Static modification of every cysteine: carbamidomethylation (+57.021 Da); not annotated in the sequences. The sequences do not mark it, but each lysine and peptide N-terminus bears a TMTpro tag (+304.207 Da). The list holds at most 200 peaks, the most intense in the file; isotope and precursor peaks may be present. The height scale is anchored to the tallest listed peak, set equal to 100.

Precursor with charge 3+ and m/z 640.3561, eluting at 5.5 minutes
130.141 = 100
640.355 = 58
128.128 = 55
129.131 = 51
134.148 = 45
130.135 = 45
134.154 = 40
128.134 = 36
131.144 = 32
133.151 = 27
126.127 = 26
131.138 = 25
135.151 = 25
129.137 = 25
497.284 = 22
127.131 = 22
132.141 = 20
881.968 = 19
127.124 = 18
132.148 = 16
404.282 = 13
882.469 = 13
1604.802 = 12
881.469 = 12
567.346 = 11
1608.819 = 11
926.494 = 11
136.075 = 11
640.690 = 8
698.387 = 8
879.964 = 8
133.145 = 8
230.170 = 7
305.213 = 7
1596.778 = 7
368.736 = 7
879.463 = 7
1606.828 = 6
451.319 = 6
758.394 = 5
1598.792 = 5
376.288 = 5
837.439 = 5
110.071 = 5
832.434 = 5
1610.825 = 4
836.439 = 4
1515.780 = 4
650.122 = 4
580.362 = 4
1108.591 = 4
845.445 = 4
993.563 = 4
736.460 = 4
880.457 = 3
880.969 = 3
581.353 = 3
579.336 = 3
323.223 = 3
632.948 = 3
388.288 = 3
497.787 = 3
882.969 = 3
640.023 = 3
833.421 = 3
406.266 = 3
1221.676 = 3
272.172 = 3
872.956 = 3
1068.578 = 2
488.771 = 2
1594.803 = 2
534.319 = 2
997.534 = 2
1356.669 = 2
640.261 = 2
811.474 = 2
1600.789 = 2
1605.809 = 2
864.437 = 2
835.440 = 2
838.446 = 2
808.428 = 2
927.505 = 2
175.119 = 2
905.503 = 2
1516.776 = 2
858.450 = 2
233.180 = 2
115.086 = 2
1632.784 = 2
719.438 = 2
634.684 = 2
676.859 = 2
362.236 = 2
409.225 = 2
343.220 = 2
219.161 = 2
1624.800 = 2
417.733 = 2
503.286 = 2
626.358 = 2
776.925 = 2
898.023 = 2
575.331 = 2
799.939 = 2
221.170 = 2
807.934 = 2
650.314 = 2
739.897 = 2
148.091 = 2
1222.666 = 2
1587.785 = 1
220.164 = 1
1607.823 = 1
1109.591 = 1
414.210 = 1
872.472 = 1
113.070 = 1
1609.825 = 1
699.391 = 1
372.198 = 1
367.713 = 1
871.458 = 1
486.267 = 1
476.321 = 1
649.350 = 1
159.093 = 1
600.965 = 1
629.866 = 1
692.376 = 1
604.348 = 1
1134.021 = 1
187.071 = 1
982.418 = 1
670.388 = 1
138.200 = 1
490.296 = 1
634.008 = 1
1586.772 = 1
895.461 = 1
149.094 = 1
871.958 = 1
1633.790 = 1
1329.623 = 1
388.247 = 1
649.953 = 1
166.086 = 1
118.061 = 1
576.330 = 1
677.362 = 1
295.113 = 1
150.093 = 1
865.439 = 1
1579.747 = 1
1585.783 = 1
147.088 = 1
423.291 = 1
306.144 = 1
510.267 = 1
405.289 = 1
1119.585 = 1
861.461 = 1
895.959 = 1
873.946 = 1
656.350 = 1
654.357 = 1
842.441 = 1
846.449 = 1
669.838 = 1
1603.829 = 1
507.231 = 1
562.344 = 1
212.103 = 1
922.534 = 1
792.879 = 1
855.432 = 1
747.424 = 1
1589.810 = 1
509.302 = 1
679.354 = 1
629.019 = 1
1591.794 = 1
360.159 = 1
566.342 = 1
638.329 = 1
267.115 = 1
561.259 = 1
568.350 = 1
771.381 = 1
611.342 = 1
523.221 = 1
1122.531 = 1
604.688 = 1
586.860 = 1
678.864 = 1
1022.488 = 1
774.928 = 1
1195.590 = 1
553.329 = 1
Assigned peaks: 451.32 y1 +K; 580.36 y2 +E; 736.46 y3 +R; 368.74 y3++; 922.53 y5 +AD; 993.56 y6 +A; 497.28 y6++; 1108.59 y7 +D; 1221.68 y8 +I; 611.34 y8++; 676.86 y9++ +M; 1515.78 y10 +Y; 758.39 y10++; 404.28 b1 +V; 567.35 b2 +Y; 698.39 b3 +M; 811.47 b4 +I; 926.49 b5 +D; 997.53 b6 +A; 1068.58 b7 +A; 562.34 y2-H2O; 719.44 y3-NH3; 417.73 y4-NH3++; 905.50 y5-NH3; 488.77 y6-NH3++; 376.29 a1; 670.39 a3; 634.68 parent-NH3+++; 640.36 parent+++; 360.16 int(MID); 414.21 int(AADR); 523.22 int(YMID); 136.08 Y immonium; 305.21 tag ion; 126.13 tag reporter; 127.12 tag reporter; 127.13 tag reporter; 128.13 tag reporter; 128.13 tag reporter; 129.13 tag reporter; 129.14 tag reporter; 130.14 tag reporter; 130.14 tag reporter; 131.14 tag reporter; 131.14 tag reporter; 132.14 tag reporter; 132.15 tag reporter; 133.15 tag reporter; 133.15 tag reporter; 134.15 tag reporter; 134.15 tag reporter; 135.15 tag reporter; 405.29 b1 iso1; 497.79 y6++ iso1; 568.35 b2 iso1; 640.69 parent+++ iso1; 677.36 y9++ iso1; 699.39 b3 iso1; 927.51 b5 iso1; 1109.59 y7 iso1; 1516.78 y10 iso1
Candidate: VYMIDAADREK
Chance of being right: 0.99
Modified residues: only the fixed ones
Calculated mass: 1918.0479 Da
Explained intensity: 72%
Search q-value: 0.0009
Protein: ADP-ribosylation factor-like protein 8B (ARL8B, Q9NVJ2)
Position in protein: 93-103
Organism: Homo sapiens
Order taken from the database: none

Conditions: Sampled organism(s): Homo sapiens. The sample: run type: fraction series; material: spinal cord tissue; extract: high-pH reversed-phase peptide fraction; fraction: 86. Digestion enzyme: trypsin. Recorded with HCD fragmentation (instrument: Orbitrap Astral).